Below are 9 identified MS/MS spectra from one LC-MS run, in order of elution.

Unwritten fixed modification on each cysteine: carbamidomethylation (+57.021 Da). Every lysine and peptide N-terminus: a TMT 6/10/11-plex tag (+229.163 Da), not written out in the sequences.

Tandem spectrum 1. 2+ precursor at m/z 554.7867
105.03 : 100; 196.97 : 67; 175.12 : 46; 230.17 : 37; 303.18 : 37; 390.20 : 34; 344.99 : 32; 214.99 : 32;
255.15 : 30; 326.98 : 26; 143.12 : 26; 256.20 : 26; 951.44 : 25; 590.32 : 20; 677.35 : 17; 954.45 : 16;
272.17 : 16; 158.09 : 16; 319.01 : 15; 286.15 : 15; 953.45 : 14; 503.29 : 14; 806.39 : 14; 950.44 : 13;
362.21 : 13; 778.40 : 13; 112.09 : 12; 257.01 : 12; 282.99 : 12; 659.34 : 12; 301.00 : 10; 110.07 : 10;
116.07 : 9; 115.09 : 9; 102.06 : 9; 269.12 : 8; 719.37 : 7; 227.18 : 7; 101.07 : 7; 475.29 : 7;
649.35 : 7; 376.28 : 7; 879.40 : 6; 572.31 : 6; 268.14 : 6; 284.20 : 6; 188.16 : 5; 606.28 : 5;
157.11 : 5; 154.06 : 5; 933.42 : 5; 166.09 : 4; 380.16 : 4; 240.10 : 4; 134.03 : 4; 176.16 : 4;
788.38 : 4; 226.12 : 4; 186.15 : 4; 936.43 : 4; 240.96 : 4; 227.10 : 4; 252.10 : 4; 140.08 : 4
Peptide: CLSSEQR
Match probability: 99%
Modifications: only the fixed ones
Formula: C41[13C]4H78N13[15N]O16S
Explained intensity: 37%
Bonds covered: 6 of 6
Protein: Sorbin and SH3 domain containing 1 (Sorbs1, A0A5F8MPJ2)
Residues: 1057-1063
Observed mass: 1107.559 Da
Labelled peaks: y1 +R = 175.12, y2 +Q = 303.18, y5 +SSE = 606.28, y6 +L = 719.37, b1 +C = 390.20, b2 +L = 503.29, b3 +S = 590.32, b4 +S = 677.35, b5 +E = 806.39, y1-H2O = 157.11, y1-NH3 = 158.09, y2-NH3 = 286.15, b3-H2O = 572.31, b4-H2O = 659.34, b5-H2O = 788.38, a1 = 362.21, a2 = 475.29, a4 = 649.35, a5 = 778.40, Q immonium = 101.07, E immonium = 102.06, R-NH3 immonium = 112.09, tag ion = 230.17

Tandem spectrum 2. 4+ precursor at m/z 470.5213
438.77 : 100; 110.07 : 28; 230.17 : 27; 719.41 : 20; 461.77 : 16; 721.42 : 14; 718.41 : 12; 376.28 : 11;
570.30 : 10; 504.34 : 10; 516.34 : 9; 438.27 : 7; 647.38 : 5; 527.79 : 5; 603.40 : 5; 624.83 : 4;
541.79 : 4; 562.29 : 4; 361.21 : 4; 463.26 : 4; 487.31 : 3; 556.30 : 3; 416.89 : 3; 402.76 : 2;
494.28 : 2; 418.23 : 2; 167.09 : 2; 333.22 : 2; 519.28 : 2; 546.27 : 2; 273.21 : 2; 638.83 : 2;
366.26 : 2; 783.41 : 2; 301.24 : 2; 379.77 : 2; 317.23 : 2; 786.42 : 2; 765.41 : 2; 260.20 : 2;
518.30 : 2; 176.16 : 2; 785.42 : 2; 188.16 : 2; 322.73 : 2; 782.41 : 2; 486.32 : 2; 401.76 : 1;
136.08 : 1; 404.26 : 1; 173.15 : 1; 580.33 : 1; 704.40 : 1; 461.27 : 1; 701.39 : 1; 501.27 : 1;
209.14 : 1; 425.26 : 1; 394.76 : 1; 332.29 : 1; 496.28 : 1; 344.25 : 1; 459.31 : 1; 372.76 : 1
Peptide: GKYDCGHVQK
Match probability: 99%
Modifications: only the fixed ones
Formula: C74[13C]12H138N19[15N]3O22S
Explained intensity: 33%
Bonds covered: 8 of 9
Protein: Small ribosomal subunit protein uS12m (Mrps12, O35680)
Residues: 128-137
Observed mass: 1878.056 Da
Labelled peaks: y1 +K = 376.28, y2 +Q = 504.34, y3 +V = 603.40, b2++ +GK = 322.73, b3++ +Y = 404.26, b4++ +D = 461.77, b5++ +C = 541.79, b6++ +G = 570.30, b7++ +H = 638.83, y2-H2O = 486.32, y2-NH3 = 487.31, H immonium = 110.07, Y immonium = 136.08, tag ion = 230.17

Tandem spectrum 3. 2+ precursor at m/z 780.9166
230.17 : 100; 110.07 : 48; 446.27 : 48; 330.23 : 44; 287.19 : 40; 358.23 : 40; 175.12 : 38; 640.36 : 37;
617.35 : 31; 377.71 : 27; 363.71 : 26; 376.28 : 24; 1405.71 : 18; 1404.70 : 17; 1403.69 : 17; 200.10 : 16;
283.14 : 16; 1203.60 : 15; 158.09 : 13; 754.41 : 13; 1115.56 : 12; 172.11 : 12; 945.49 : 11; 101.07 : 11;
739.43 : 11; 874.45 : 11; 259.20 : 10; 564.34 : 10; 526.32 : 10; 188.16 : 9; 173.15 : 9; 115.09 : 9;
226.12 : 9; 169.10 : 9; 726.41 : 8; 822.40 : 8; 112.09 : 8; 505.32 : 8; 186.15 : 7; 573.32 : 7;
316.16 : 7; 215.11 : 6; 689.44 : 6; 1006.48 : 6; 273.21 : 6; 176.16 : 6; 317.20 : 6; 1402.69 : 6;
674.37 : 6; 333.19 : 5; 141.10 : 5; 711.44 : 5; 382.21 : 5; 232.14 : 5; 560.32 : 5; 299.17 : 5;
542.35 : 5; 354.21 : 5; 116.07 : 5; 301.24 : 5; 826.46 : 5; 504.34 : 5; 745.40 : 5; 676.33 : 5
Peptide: GAPANVSSSDLTGR
Match probability: 99%
Modifications: only the fixed ones
Formula: C61[13C]4H110N19[15N]O24
Explained intensity: 52%
Bonds covered: 10 of 13
Observed mass: 1559.819 Da
Labelled peaks: y1 +R = 175.12, y2 +G = 232.14, y3 +T = 333.19, y4 +L = 446.27, y8 = 822.40, y12 = 1203.60, b1 +G = 287.19, b2 +A = 358.23, b4 +PA = 526.32, b5 +N = 640.36, b6 +V = 739.43, b7 +S = 826.46, b10 +SSD = 1115.56, y1-NH3 = 158.09, y2-NH3 = 215.11, y3-NH3 = 316.16, a1 = 259.20, a2 = 330.23, a6 = 711.44, int PAN = 283.14, int PANV = 382.21, R-NH3 immonium = 112.09, tag ion = 230.17

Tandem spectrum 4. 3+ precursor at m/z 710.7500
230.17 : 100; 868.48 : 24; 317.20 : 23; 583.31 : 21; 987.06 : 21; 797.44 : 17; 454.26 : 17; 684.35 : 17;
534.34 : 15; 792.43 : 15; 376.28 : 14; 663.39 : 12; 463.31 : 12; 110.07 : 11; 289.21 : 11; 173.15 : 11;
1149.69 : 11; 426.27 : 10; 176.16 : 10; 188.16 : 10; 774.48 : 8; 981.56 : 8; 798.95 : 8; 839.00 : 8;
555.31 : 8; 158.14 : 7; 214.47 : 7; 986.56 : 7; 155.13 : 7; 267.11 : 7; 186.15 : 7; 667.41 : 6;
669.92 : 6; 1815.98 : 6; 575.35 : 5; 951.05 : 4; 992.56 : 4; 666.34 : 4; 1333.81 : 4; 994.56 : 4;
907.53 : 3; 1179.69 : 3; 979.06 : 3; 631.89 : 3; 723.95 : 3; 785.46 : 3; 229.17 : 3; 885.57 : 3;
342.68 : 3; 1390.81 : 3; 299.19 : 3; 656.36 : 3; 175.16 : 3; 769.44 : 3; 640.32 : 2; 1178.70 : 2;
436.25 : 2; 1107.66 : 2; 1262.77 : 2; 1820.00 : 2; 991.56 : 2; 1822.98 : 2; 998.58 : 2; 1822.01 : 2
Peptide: SHETLAIKEEASK
Match probability: 90%
Modifications: only the fixed ones
Formula: C85[13C]12H163N20[15N]3O29
Explained intensity: 74%
Bonds covered: 12 of 12
Protein: Titin (Ttn, A2ASS6)
Residues: 34778-34790
Observed mass: 2129.228 Da
Labelled peaks: y1 +K = 376.28, y2 +S = 463.31, y3 +A = 534.34, y4 +E = 663.39, y5 +E = 792.43, y6 +K = 1149.69, y6++ = 575.35, y7 +I = 1262.77, y7++ = 631.89, y8 +A = 1333.81, y8++ = 667.41, y9++ +L = 723.95, y10++ +T = 774.48, y11++ +E = 839.00, y12++ +H = 907.53, b1 +S = 317.20, b2 +H = 454.26, b3 +E = 583.31, b4 +T = 684.35, b4++ = 342.68, b5 +L = 797.44, b6 +A = 868.48, b7 +I = 981.56, b8++ +K = 669.92, b10++ +EE = 798.95, b2-H2O = 436.25, b4-H2O = 666.34, a1 = 289.21, a2 = 426.27, a3 = 555.31, a4 = 656.36, a5 = 769.44, int HE = 267.11, H immonium = 110.07, tag ion = 230.17

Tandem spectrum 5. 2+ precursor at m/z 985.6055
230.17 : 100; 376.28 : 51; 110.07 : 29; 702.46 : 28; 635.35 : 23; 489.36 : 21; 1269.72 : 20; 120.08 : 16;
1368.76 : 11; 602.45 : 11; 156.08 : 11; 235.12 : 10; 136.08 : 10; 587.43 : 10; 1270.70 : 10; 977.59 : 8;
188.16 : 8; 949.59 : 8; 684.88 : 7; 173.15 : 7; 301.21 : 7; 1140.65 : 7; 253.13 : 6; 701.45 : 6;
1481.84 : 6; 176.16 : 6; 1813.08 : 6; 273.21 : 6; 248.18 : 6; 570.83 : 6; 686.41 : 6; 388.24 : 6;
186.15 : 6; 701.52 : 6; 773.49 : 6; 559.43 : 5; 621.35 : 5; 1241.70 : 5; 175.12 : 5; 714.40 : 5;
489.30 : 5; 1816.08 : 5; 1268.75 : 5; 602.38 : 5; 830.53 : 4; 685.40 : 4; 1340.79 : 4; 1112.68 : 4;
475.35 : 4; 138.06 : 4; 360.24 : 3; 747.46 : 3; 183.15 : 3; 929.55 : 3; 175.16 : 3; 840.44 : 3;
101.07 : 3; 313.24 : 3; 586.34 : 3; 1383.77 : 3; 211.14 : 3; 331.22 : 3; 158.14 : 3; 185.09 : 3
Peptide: KDAGFYEVILK
Match probability: 99%
Modifications: only the fixed ones
Formula: C85[13C]12H155N16[15N]3O23
Explained intensity: 56%
Bonds covered: 9 of 10
Protein: Myomesin-1 (Myom1, Q62234)
Residues: 1403-1413
Observed mass: 1969.196 Da
Labelled peaks: y1 +K = 376.28, y2 +L = 489.36, y9 = 1268.75, y10 +D = 1383.77, b1 +K = 587.43, b2 +D = 702.46, b3 +A = 773.49, b5 +GF = 977.59, b5++ = 489.30, b6 +Y = 1140.65, b6++ = 570.83, b7++ +E = 635.35, b8 +V = 1368.76, b8++ = 684.88, b9 +I = 1481.84, a1 = 559.43, a5 = 949.59, F immonium = 120.08, Y immonium = 136.08, tag ion = 230.17

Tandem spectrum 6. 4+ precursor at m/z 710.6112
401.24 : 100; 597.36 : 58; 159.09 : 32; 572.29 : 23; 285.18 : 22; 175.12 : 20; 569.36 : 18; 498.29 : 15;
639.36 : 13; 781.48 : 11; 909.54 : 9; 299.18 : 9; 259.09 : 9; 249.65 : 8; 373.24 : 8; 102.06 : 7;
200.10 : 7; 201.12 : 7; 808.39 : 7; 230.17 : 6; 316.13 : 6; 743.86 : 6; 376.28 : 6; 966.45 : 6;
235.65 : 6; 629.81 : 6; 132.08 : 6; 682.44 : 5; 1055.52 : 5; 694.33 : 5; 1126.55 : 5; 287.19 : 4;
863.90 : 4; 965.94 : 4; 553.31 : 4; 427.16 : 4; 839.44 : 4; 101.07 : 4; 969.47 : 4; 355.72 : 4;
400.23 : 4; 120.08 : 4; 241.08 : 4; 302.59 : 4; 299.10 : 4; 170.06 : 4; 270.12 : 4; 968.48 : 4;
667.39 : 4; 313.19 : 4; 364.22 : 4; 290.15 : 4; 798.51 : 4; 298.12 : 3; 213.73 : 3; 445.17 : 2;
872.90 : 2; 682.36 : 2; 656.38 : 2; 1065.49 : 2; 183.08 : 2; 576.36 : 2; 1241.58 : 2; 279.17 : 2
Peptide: GNPVIAQWEEVEDASEEAPLRDR
Match probability: 99%
Modifications: only the fixed ones
Formula: C119[13C]4H192N33[15N]O43
Explained intensity: 78%
Bonds covered: 17 of 22
Protein: Isoform 2 of Sarcalumenin (Srl, Q7TQ48-1)
Residues: 450-472
Observed mass: 2838.416 Da
Labelled peaks: y1 +R = 175.12, y2 +D = 290.15, y5 +PLR = 656.38, y6++ +A = 364.22, y10++ = 572.29, y11++ +D = 629.81, y12++ +E = 694.33, y13++ +V = 743.86, y14++ +E = 808.39, y15++ +E = 872.90, y16++ +W = 965.94, y18++ +AQ = 1065.49, b1 +G = 287.19, b2 +N = 401.24, b3 +P = 498.29, b4 +V = 597.36, b6 +IA = 781.48, b7 +Q = 909.54, y5-NH3 = 639.36, y7-NH3 = 839.44, y8-NH3 = 968.48, y9-NH3 = 1055.52, y10-NH3 = 1126.55, y11-NH3 = 1241.58, y15-H2O++ = 863.90, a2 = 373.24, a4 = 569.36, int AQ = 200.10, int EE-H2O = 241.08, int EE = 259.09, int WE-H2O = 298.12, int IAQ = 313.19, int WE = 316.13, int WEE-H2O = 427.16, int WEE = 445.17, Q immonium = 101.07, E immonium = 102.06, W immonium = 159.09, tag ion = 230.17, y16++ isotope = 966.45

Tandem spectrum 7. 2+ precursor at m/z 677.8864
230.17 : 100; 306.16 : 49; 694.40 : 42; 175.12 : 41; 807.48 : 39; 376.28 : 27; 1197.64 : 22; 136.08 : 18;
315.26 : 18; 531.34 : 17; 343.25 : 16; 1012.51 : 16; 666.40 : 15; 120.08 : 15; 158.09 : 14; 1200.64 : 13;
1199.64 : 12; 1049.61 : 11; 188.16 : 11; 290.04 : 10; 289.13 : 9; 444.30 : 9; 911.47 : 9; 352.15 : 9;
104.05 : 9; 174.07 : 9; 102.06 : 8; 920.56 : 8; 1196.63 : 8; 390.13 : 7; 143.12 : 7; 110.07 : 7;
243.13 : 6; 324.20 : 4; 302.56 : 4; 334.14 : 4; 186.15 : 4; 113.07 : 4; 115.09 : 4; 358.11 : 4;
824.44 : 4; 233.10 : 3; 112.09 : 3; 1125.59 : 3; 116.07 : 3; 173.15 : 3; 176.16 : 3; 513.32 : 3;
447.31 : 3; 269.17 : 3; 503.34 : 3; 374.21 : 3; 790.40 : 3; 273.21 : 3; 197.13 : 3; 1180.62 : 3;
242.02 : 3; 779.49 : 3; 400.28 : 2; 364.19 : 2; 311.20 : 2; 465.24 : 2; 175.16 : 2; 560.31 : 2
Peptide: ITSYLLEMR
Match probability: 99%
Modifications: only the fixed ones
Formula: C58[13C]4H104N13[15N]O17S
Explained intensity: 69%
Bonds covered: 8 of 8
Protein: Titin (Ttn, A2ASS6)
Residues: 30366-30374
Observed mass: 1353.758 Da
Labelled peaks: y1 +R = 175.12, y2 +M = 306.16, y6 = 824.44, y7 +S = 911.47, y8 +T = 1012.51, b1 +I = 343.25, b2 +T = 444.30, b3 +S = 531.34, b4 +Y = 694.40, b5 +L = 807.48, b6 +L = 920.56, b7 +E = 1049.61, y1-NH3 = 158.09, y2-NH3 = 289.13, b3-H2O = 513.32, a1 = 315.26, a3 = 503.34, a4 = 666.40, a5 = 779.49, int LE = 243.13, int TSY-H2O = 334.14, int TSY = 352.15, int SYL = 364.19, int TSYL = 465.24, E immonium = 102.06, M immonium = 104.05, R-NH3 immonium = 112.09, Y immonium = 136.08, tag ion = 230.17

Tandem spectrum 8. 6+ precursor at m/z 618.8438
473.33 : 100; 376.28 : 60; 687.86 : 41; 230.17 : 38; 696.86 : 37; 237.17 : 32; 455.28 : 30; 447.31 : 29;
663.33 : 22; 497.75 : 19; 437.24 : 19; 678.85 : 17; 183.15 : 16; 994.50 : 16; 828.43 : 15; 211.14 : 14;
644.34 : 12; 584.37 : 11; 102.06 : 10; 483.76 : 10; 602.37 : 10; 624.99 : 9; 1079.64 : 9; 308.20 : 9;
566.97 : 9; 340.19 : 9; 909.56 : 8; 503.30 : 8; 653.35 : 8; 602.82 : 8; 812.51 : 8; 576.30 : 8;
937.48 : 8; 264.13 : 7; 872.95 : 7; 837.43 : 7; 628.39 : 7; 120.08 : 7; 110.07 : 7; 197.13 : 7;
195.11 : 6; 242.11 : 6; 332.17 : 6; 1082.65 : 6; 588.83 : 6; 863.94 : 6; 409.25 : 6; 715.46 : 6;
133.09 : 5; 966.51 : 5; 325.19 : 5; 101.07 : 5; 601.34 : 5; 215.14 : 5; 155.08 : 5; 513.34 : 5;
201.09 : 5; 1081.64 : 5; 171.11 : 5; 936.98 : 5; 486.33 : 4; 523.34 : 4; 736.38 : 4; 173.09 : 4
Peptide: SSVCPPHPLTSPPSAAGAELGALTASIPPLEPK
Match probability: 90%
Modifications: only the fixed ones
Formula: C160[13C]8H273N39[15N]2O50S
Explained intensity: 79%
Bonds covered: 15 of 32
Protein: Nascent polypeptide-associated complex subunit alpha, muscle-specific form (Naca, P70670)
Residues: 146-178
Observed mass: 3707.019 Da
Labelled peaks: y1 +K = 376.28, y2 +P = 473.33, y2++ = 237.17, y3 +E = 602.37, y4 +L = 715.46, y5 +P = 812.51, y6 +P = 909.56, y6++ = 455.28, b3 +SSV = 503.30, b4 +C = 663.33, b7 +PPH = 994.50, b7++ = 497.75, b9++ +PL = 602.82, b10++ +T = 653.35, b11++ +S = 696.86, b14++ +PPS = 837.43, b15++ +A = 872.95, b17++ +AG = 936.98, y3-H2O = 584.37, b10-H2O++ = 644.34, b11-H2O++ = 687.86, b12-H2O++ = 736.38, b14-H2O++ = 828.43, b15-H2O++ = 863.94, a7 = 966.51, int TA-H2O = 155.08, int LG = 171.11, int TA = 173.09, int PL-CO = 183.15, int PP = 195.11, int LT-H2O = 197.13, int AE = 201.09, int PL = 211.14, int LT = 215.14, int IPP = 308.20, int PPH = 332.17, int PLE = 340.19, int PPLE = 437.24, E immonium = 102.06, H immonium = 110.07, tag ion = 230.17, b17++ isotope = 937.48

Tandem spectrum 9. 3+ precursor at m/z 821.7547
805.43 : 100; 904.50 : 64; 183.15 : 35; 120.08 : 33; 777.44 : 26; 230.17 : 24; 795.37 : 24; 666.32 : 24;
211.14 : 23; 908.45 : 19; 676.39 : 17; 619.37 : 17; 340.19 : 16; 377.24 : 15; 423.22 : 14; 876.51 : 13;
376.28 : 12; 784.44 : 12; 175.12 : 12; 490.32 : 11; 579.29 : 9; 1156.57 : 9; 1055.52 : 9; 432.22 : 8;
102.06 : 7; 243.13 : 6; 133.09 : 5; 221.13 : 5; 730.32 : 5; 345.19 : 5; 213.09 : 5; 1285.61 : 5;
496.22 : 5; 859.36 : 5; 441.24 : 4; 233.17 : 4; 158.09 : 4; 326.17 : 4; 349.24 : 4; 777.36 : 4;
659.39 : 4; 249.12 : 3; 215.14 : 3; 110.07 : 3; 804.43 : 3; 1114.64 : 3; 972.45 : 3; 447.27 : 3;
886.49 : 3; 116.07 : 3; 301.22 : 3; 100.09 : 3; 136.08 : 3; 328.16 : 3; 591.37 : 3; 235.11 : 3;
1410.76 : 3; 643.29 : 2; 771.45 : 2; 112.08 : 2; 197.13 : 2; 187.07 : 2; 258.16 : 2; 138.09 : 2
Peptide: FLEGEVPLETFLESFSSM(+15.99)R
Match probability: 99%
Modifications: oxidation on M18
Formula: C109[13C]4H172N23[15N]O35S
Explained intensity: 86%
Bonds covered: 13 of 18
Protein: Vacuolar protein sorting-associated protein 37C (Vps37c, Q8R105)
Residues: 122-140
Observed mass: 2462.242 Da
Labelled peaks: y1 +R = 175.12, y4 +SSM(+15.99) = 496.22, y5 +F = 643.29, y6 +S = 730.32, y7 +E = 859.36, y8 +L = 972.45, b1 +F = 377.24, b2 +L = 490.32, b3 +E = 619.37, b4 +G = 676.39, b5 +E = 805.43, b6 +V = 904.50, b8 +PL = 1114.64, y1-NH3 = 158.09, y2-CH4SO = 258.16, y3-CH4SO = 345.19, y4-CH4SO = 432.22, y5-CH4SO = 579.29, y6-CH4SO = 666.32, y7-CH4SO = 795.37, y8-CH4SO = 908.45, y9-CH4SO = 1055.52, y10-CH4SO = 1156.57, y11-CH4SO = 1285.61, b6-H2O = 886.49, a1 = 349.24, a3 = 591.37, a5 = 777.44, a6 = 876.51, int PL-CO = 183.15, int EG = 187.07, int VP = 197.13, int PL = 211.14, int LE-CO = 215.14, int TF-CO = 221.13, int SF = 235.11, int LE = 243.13, int TF = 249.12, int EVP = 326.17, int PLE = 340.19, int PLET = 441.24, E immonium = 102.06, F immonium = 120.08, tag ion = 230.17

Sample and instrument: Derived from Mus musculus. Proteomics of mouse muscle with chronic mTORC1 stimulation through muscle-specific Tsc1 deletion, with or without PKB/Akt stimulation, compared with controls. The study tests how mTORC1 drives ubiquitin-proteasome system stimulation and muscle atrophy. Conditions of this sample: material: skeletal muscle. The protease here was trypsin. Instrument = Q Exactive HF.